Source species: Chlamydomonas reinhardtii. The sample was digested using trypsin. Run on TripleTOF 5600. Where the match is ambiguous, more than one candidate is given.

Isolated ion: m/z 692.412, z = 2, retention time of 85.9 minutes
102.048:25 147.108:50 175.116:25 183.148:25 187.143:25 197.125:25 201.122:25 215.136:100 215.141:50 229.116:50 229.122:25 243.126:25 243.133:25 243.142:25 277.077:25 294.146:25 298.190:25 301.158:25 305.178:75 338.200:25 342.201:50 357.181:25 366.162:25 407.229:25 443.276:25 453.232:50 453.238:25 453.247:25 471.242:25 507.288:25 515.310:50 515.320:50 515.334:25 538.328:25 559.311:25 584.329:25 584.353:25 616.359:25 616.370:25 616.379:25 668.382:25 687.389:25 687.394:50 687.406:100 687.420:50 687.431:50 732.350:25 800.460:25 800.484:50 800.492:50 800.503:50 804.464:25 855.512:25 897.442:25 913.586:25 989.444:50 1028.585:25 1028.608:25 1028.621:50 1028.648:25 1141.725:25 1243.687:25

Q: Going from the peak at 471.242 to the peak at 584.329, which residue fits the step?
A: They sit 113.087 apart, and that matches leucine or isoleucine (L/I) (residue mass 113.084).

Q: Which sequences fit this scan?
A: EILDLLATPISAK (prob. 99%)

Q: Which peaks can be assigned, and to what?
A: y7+ at 687.406, y3+ at 305.178, a2+ at 215.141, int. ILD at 342.201, b4-H2O+ at 453.232, y5+ at 515.320, y8+ at 800.492, y2-NH3+ at 201.122, b2+ at 243.133, b4+ at 471.242, b5+ at 584.329, y6+ at 616.370, y9+ at 913.586, y10+ at 1028.608

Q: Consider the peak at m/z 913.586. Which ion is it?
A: Ion y9+ is the peak at m/z 913.586: the last 9 residues (LLATPISAK), charge 1+.

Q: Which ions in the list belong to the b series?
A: b2, b4 and b5.